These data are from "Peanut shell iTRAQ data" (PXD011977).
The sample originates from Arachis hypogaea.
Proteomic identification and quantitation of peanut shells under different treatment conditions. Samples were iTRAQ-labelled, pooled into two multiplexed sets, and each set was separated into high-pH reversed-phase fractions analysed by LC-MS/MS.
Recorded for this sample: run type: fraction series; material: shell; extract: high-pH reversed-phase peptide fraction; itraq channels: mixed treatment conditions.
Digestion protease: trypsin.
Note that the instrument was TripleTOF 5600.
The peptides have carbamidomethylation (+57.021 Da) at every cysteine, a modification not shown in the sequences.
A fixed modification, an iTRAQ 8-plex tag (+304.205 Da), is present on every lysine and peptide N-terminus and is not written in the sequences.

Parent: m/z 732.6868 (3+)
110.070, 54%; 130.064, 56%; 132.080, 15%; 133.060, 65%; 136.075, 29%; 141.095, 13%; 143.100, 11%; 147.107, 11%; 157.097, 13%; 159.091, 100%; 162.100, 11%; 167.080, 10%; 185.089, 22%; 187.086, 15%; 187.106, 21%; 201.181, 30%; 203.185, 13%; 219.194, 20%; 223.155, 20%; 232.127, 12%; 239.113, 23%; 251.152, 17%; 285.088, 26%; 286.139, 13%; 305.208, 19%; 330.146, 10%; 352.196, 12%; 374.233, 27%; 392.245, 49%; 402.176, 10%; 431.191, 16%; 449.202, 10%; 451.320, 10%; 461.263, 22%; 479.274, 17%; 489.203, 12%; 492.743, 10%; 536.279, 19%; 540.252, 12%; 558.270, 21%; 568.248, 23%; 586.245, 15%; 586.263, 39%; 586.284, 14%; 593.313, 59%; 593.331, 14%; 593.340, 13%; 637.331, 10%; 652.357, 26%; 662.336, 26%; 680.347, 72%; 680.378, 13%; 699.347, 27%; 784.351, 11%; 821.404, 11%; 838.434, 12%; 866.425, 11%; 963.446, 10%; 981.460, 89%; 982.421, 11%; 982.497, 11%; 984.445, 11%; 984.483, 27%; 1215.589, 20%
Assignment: SSNSWDPSYTHIGIDVN (confidence 0.99)
Chemical formula: C89[13C]7H142N25[15N]O33
Calculated mass: 2195.0438 Da
Mass error: -2.4 ppm
Explained intensity: 56%
Source protein: Legume lectin domain-containing protein (Ahy_A09g041451, A0A445BCT0)
Measured neutral mass: 2195.039 Da
Cleavage: one end was not made by the enzyme
Order taken from the database: P7-D15
Assignments: imm(W) (159.091); b6+ (981.460); b4+ (680.347); y1+ (133.060); b3+ (593.313); imm(H) (110.070); b1+ (392.245); imm(Y) (136.075); a4+ (652.357); b4-H2O+ (662.336); int TH (239.113); b2-H2O+ (461.263); int PS (185.089); y11+ (1215.589); cleaved tag (305.208); b2+ (479.274); int GID (286.139); int PS-CO (157.097); y2+ (232.127); a5+ (838.434); int SYTH (489.203); int THI (352.196); b5+ (866.425); int PSYT (449.202); b6-H2O+ (963.446); int PS-H2O (167.080); int YTH (402.176)